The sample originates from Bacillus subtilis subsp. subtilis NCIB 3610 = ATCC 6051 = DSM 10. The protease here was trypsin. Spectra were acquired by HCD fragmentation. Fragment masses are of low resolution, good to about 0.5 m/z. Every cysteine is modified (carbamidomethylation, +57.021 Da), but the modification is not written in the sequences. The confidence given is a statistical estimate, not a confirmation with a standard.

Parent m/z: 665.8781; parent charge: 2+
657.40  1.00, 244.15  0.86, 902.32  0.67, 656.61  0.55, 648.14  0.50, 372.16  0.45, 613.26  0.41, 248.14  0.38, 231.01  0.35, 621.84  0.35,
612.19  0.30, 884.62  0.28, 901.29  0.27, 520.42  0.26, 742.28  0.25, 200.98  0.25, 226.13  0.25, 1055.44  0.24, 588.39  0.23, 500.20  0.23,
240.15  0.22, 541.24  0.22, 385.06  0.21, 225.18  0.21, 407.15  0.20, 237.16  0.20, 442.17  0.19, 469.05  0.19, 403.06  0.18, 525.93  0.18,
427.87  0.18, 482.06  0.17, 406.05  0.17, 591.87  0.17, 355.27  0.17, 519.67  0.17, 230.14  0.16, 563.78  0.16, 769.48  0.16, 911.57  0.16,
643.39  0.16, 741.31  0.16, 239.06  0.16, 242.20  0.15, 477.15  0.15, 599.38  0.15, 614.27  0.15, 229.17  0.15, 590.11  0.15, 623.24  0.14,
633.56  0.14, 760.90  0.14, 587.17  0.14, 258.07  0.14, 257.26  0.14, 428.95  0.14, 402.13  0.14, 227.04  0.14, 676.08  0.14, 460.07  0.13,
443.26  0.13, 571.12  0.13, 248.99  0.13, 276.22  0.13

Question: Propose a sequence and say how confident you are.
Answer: QFGSGQIIQKPK
Estimated confidence: 99%

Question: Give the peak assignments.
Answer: y2 = 244.15 | a2 = 248.14 | b2-H2O = 258.07 | y3 = 372.16 | b4-H2O = 402.13 | b4-NH3 = 403.06 | y7++ = 427.87 | b5-NH3 = 460.07 | b5 = 477.15 | y4 = 500.20 | b6-H2O = 587.17 | y5 = 613.26 | y5 isotope = 614.27 | precursor-H2O++ = 656.61 | y8 = 911.57 | y10 = 1055.44

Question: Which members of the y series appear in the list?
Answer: y2, y3, y4, y5, y7, y8 and y10.